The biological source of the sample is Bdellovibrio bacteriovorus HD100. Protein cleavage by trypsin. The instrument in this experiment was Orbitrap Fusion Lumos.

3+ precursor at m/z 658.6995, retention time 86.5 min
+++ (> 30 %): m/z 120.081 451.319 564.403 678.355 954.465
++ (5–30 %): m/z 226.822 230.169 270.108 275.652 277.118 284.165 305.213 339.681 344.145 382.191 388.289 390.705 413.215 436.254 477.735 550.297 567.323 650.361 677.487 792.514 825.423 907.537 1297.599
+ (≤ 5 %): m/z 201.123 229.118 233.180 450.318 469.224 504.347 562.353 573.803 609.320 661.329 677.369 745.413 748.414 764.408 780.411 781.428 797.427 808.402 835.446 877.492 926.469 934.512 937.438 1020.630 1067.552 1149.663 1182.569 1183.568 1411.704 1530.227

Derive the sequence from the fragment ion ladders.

Taking the precursor at m/z 658.6995 with its charge of 3+, we get a neutral mass of 1973.077 Da.

y series from the C-terminal end, starting value H2O + H+ (19.018):
y1 451.319: +432.301 = K(+304.21)
y2 564.403: +113.084 = L/I
y3 677.487: +113.084 = L/I
y4 792.514: +115.027 = D
y5 907.537: +115.023 = D
y6 1020.630: +113.093 = L/I
y7 1149.663: +129.033 = E
From the last y ion up to MH+: 824.42 = a gap (residues unknown)

b series (read from the N-terminus; start 1.007, a proton):
b1 436.254: +435.247 = M with the terminal +304.21
b2 550.297: +114.043 = N
b3 678.355: +128.058 = Q
b4 825.423: +147.068 = F
b5 954.465: +129.042 = E
b6 1067.552: +113.087 = L/I
b7 1182.569: +115.017 = D
b8 1297.599: +115.030 = D
Subtract the last b ion from the whole peptide (MH+, less water): 658.47 = a gap (residues unknown)

Result: [+304.2071]-MNQFEIDDLLK[+304.2071], 1973.079 Da (calculated). The ladders do not distinguish L from I.

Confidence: high
Ion assignments: 451.32 is y1, 564.40 is y2, 677.49 is y3, 792.51 is y4, 907.54 is y5, 1020.63 is y6, 1149.66 is y7, 436.25 is b1, 550.30 is b2, 678.36 is b3, 825.42 is b4, 954.47 is b5, 1067.55 is b6, 1182.57 is b7, 1297.60 is b8, 661.33 is b3-NH3, 808.40 is b4-NH3, 937.44 is b5-NH3, 650.36 is a3, 797.43 is a4, 926.47 is a5, 201.12 is int ID-CO, 229.12 is int ID, 277.12 is int FE, 344.15 is int IDD, 120.08 is F immonium, 305.21 is intact tag, 1183.57 is b7 M+1